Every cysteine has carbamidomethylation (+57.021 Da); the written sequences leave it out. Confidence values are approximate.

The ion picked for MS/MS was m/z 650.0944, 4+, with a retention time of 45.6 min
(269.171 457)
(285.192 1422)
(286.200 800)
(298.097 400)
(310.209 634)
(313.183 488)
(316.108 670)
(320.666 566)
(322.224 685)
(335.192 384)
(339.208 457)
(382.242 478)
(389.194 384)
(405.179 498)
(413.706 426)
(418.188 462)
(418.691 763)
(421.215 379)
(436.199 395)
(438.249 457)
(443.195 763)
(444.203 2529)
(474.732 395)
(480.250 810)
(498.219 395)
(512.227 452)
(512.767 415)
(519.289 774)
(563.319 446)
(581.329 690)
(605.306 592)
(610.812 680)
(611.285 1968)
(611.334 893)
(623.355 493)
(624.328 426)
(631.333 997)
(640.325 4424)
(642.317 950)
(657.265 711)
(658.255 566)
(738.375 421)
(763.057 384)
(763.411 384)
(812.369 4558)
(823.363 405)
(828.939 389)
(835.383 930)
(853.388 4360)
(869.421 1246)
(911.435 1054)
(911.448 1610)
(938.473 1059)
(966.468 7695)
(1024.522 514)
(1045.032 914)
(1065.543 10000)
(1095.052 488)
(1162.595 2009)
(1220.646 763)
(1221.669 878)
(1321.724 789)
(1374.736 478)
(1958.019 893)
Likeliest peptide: AAGLPVMDSVSHIVPVLVGDPVHCK
Match confidence: 90%
Mods: only the fixed ones
Mass error: -0.8 ppm
Explained intensity: 28%
Backbone bonds with an ion: 9 of 24
Protein match: 5-aminolevulinate synthase (CCNA_01417, A0A0H3C6H4)
Protein's organism: Caulobacter vibrioides
Residues the ladder does not order: A1-L4, P5-V6, M7-V10, S11-V14, P15-V16, G19-D20, P21-V22, H23-K25
Fragment ions:
285.192,a4
310.209,int. LPV
313.183,b4
320.666,y5²⁺
443.195,int. PVMD
444.203,y3
512.767,y9²⁺
581.329,int. PVLVGD
640.325,y5
812.369,y7
828.939,y15²⁺
911.435,y8
1024.522,y9
1045.032,y19²⁺
1220.646,y11
1958.019,b20

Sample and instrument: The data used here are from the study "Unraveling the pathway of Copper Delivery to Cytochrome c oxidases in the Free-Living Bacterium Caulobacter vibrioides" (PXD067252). Sample: Caulobacter vibrioides NA1000. Recorded for this sample: strain: NA1000; material: whole cells. Digestion: trypsin. The data come from timsTOF Pro.